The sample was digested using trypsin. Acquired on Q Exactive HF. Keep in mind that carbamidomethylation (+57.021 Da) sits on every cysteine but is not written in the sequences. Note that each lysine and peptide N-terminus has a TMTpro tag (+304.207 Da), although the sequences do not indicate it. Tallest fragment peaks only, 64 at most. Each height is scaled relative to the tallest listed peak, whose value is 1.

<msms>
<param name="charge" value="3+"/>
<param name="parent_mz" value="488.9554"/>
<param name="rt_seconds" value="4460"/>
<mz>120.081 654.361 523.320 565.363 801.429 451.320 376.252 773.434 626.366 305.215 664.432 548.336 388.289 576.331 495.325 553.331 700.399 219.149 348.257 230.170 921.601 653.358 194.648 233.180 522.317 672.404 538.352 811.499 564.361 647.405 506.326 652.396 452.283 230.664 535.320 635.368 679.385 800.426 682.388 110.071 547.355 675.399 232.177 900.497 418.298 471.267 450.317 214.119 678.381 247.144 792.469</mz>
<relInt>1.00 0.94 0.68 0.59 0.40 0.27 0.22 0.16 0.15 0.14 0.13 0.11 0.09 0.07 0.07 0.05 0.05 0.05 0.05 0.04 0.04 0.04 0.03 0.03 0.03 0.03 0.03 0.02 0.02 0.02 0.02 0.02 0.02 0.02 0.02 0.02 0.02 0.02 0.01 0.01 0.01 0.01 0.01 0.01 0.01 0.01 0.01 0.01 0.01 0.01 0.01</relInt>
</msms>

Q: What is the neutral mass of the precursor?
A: Evaluating 3 × (m/z − 1.00728) gives 1463.844 Da.

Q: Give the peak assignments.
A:
451.320,y1 +K
565.363,y2 +N
664.432,y3 +V
811.499,y4 +F
376.252,b1 +A
523.320,b2 +F
654.361,b3 +M
801.429,b4 +F
900.497,b5 +V
547.355,y2-H2O
548.336,y2-NH3
647.405,y3-NH3
348.257,a1
495.325,a2
626.366,a3
773.434,a4
214.119,int(VN)
219.149,int(FV-CO)
247.144,int(FV)
120.081,imm(F)
305.215,tag ion

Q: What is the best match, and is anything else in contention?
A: {"AFMFVNK": "99%"}

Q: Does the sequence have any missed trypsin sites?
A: It has none.

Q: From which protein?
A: Spartin (Spart, E9PT90), residues 31 to 37 (other genes whose proteins hold it: 1).

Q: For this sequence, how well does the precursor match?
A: Calculation gives m/z 488.9558, hence an error of -0.8 ppm.